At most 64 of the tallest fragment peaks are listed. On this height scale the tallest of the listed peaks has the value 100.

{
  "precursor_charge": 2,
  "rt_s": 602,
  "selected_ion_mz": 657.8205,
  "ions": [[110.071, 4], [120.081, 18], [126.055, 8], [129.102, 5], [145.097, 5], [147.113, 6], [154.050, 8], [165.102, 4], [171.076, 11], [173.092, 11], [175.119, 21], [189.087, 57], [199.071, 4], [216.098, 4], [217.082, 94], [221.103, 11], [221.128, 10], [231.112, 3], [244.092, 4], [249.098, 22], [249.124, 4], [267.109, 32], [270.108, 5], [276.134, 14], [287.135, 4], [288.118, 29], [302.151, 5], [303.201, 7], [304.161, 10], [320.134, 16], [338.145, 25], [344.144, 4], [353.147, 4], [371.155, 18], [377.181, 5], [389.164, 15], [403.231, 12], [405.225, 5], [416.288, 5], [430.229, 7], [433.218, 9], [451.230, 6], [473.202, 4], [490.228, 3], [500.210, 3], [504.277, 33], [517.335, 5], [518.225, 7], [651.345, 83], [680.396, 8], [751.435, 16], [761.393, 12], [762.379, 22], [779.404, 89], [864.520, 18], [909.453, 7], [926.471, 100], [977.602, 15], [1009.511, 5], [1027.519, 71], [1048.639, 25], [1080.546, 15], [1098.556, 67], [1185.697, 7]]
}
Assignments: 175.119 (y1), 304.161 (y2), 403.231 (y3), 504.277 (y4), 651.345 (y5), 779.404 (y6), 926.471 (y7), 1027.519 (y8), 1098.556 (y9), 217.082 (b2), 288.118 (b3), 389.164 (b4), 287.135 (y2-NH3), 761.393 (y6-H2O), 762.379 (y6-NH3), 909.453 (y7-NH3), 1009.511 (y8-H2O), 1080.546 (y9-H2O), 199.071 (b2-H2O), 270.108 (b3-H2O), 371.155 (b4-H2O), 518.225 (b5-H2O), 189.087 (a2), 145.097 (internal AT-CO), 173.092 (internal AT), 221.128 (internal TF-CO), 231.112 (internal TF-H2O), 249.124 (internal TF), 276.134 (internal FQ), 377.181 (internal TFQ), 120.081 (imm F)
Top candidate: SEATFQFTVER
Conf.: 0.99
Modified residues: none
Molecular formula: C58H87N15O20
Share of listed intensity explained: 73%
Cleavages seen: 9 of 10
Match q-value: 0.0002
Precursor neutral mass: 1313.626 Da
Stretches of unproven order: S1-E2

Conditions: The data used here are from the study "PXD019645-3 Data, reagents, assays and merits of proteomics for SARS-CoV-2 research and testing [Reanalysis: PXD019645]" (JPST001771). Sample conditions: material: cells. Digestion was done with trypsin. For these measurements the instrument was Orbitrap Fusion Lumos.